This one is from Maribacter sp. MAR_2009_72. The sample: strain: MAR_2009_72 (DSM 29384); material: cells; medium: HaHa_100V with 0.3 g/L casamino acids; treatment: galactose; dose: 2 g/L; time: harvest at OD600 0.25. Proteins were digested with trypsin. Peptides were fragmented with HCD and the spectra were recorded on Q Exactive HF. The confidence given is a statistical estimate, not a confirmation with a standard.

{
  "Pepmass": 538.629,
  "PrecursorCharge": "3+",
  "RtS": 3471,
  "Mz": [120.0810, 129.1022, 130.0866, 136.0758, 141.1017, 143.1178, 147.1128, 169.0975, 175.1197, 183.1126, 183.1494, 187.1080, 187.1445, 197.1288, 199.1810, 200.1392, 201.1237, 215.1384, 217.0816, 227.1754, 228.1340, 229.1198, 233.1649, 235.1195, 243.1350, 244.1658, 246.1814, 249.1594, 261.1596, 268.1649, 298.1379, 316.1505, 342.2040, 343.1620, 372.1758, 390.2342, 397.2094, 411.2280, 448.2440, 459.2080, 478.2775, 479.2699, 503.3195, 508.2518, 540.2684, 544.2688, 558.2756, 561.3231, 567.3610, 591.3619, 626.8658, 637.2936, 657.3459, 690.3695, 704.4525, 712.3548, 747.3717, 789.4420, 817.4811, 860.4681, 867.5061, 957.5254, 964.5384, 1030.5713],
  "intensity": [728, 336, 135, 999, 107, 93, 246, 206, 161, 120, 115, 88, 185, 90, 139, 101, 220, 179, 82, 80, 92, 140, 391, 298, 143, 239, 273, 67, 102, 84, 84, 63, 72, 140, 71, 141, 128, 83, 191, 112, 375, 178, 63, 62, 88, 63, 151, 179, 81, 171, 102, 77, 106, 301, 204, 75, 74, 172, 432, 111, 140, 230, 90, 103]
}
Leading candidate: VSELEVPAVEISDVK, 99%
Modified residues: none | Chemical formula: C71H120N16O26 | Matched intensity: 34% | Order not fixed by the main ion series: V1-S2, L4-E5, S12-D13
Annotated peaks:
  129.10 y1-H2O
  130.09 y1-NH3
  147.11 y1
  169.10 b2-H2O
  187.11 b2
  246.18 y2
  268.16 int VPA
  298.14 b3-H2O
  316.15 b3
  342.20 int LEV
  372.18 int ELE
  397.21 int EVPA
  411.23 b4-H2O
  448.24 y4
  459.21 int SELE
  479.27 y9(2+)
  540.27 b5-H2O
  558.28 b5
  561.32 y5
  657.35 b6
  690.37 y6
  789.44 y7
  860.47 y8
  957.53 y9